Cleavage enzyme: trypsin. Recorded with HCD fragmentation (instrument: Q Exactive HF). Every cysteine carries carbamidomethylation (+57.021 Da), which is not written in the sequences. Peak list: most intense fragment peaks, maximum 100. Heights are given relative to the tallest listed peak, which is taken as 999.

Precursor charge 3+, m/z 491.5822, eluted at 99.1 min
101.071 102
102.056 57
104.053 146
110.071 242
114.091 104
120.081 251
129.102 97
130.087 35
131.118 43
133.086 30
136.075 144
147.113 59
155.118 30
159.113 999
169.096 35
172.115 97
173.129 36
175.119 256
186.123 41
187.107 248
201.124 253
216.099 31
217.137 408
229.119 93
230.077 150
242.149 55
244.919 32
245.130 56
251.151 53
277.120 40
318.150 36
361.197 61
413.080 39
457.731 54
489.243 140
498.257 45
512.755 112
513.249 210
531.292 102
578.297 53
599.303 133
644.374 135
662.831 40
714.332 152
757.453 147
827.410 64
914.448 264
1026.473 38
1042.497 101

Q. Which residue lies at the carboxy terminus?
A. Arginine [R].

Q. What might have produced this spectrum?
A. SVMLQSLDTHWR [high, 99%]

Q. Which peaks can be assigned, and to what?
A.
- y1, 175.119
- y2, 361.197
- y3, 498.257
- y4, 599.303
- y5, 714.332
- y6, 827.410
- y7, 914.448
- y7++, 457.731
- y8, 1042.497
- y9++, 578.297
- b2, 187.107
- b3, 318.150
- y8-H2O++, 512.755
- y8-NH3++, 513.249
- b2-H2O, 169.096
- a2, 159.113
- int SL-CO, 173.129
- int SL, 201.124
- int QS, 216.099
- int ML-CO, 217.137
- int LD, 229.119
- int LQ, 242.149
- int ML, 245.130
- imm(Q), 101.071
- imm(M), 104.053
- imm(H), 110.071

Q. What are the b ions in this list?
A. b2 and b3.